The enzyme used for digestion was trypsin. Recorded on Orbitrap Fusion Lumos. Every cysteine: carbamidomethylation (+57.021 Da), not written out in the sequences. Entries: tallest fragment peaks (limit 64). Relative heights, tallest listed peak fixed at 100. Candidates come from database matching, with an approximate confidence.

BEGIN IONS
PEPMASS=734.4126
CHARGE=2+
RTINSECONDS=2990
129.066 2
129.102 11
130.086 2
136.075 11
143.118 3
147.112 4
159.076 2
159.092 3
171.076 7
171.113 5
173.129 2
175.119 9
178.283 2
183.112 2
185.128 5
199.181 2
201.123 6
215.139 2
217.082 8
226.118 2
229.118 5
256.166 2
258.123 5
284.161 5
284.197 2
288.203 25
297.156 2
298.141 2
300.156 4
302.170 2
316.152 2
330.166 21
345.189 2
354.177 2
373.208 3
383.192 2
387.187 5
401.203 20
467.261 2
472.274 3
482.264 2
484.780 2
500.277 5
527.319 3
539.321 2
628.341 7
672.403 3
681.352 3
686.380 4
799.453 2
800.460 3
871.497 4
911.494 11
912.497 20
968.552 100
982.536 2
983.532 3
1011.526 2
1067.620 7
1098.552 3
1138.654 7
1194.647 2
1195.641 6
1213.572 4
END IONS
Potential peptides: {"TN(deam)IAVPAQGIVDIR": "98%"}
Modifications: deamidation on N2
Calculated monoisotopic mass: 1466.8093 Da
Bond coverage: 9 of 13
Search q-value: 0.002
Order not fixed by the main ion series: T1-N2, G9-D12
What each peak is:
175.12: y1
288.20: y2
672.40: y6
800.46: y7
871.50: y8
968.55: y9
484.78: y9 2+
1067.62: y10
1138.65: y11
217.08: b2
330.17: b3
401.20: b4
500.28: b5
383.19: b4-H2O
482.26: b5-H2O
302.17: a3
373.21: a4
472.27: a5
143.12: internal-AV-CO
171.11: internal-AV
185.13: internal-IA
201.12: internal-N(deam)I-CO
229.12: internal-N(deam)I
284.20: internal-IAV
297.16: internal-PAQ
300.16: internal-N(deam)IA
354.18: internal-PAQG
467.26: internal-PAQGI